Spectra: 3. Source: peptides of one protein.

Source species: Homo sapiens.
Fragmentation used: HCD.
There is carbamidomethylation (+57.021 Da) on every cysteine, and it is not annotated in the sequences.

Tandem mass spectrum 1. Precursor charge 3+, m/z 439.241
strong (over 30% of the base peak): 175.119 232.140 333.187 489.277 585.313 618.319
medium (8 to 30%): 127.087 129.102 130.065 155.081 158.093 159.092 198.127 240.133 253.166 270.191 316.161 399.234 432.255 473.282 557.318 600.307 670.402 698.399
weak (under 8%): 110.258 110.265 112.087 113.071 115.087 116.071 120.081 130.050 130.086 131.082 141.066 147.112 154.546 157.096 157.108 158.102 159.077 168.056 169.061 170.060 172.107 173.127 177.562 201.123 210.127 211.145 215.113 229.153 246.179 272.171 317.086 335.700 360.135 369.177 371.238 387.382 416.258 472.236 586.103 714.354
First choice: LREWIEGVTGR
Est. probability: 0.99
Ion assignments: 112.087: imm R-NH3 | 127.087: b2-NH3^2+ | 129.102: GV-CO internal | 131.082: TG-CO internal | 141.066: TG-H2O internal | 157.096: GV internal | 157.108: y1-H2O | 158.093: y1-NH3 | 159.077: TG internal | 159.092: imm W | 173.127: VT-CO internal | 175.119: y1 | 201.123: VT internal | 215.113: y2-NH3 | 232.140: y2 | 253.166: b2-NH3 | 270.191: b2 | 316.161: y3-NH3 | 333.187: y3 | 371.238: a3 | 399.234: b3 | 432.255: y4 | 489.277: y5 | 557.318: a4 | 585.313: b4 | 600.307: y6-H2O | 618.319: y6 | 670.402: a5 | 698.399: b5

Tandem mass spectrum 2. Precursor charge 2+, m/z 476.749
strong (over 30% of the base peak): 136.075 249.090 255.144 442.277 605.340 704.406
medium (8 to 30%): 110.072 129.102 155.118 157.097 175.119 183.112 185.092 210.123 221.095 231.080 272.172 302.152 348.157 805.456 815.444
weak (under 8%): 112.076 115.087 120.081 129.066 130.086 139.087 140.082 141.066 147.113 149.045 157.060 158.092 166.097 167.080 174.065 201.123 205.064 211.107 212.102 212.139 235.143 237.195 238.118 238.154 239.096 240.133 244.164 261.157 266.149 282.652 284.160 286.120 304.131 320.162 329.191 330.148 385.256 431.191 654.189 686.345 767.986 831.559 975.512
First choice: M[+15.9949]TVYGLPR
Est. probability: 0.99
Ion assignments: 136.075: imm Y | 158.092: y1-NH3 | 175.119: y1 | 183.112: TV-H2O internal | 185.092: b2-CH4SO | 201.123: TV internal | 221.095: a2 | 231.080: b2-H2O | 249.090: b2 | 255.144: y2-NH3 | 272.172: y2 | 284.160: b3-CH4SO | 320.162: a3 | 330.148: b3-H2O | 348.157: b3 | 385.256: y3 | 442.277: y4 | 605.340: y5 | 704.406: y6 | 805.456: y7

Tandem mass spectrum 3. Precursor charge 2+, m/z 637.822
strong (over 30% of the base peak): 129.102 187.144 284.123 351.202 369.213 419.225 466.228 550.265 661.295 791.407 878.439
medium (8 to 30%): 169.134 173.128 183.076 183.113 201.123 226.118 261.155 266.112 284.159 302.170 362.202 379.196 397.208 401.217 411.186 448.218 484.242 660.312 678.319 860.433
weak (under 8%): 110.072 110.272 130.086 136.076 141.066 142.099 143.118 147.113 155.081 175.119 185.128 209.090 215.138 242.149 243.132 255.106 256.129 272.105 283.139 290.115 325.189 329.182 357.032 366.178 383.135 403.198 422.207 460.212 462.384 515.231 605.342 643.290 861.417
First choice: [-17.0265]-QATISLQMGTNK
Est. probability: 0.99
Ion assignments: 129.102: y1-H2O | 130.086: y1-NH3 | 147.113: y1 | 155.081: a2 | 173.128: IS-CO internal | 183.076: b2 | 183.113: IS-H2O internal | 187.144: TI-CO internal | 201.123: IS internal | 215.138: TI internal | 242.149: LQ internal | 256.129: a3 | 261.155: y2 | 266.112: b3-H2O | 272.105: MGT-H2O internal | 284.123: b3 | 284.159: TIS-H2O internal | 290.115: MGT internal | 302.170: TIS internal | 329.182: SLQ internal | 362.202: y3 | 369.213: a4 | 379.196: b4-H2O | 397.208: b4 | 401.217: y4-H2O | 419.225: y4 | 466.228: b5-H2O | 484.242: b5 | 550.265: y5 | 660.312: y6-H2O | 661.295: y6-NH3 | 678.319: y6 | 791.407: y7 | 860.433: y8-H2O | 861.417: y8-NH3 | 878.439: y8

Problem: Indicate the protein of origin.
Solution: Calponin-1 (CNN1, P51911).

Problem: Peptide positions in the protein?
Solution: LREWIEGVTGR (34-44), QATISLQMGTNK (201-212), MTVYGLPR (258-265).

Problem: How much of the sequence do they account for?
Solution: Sequence coverage: 31/297 residues, 10%.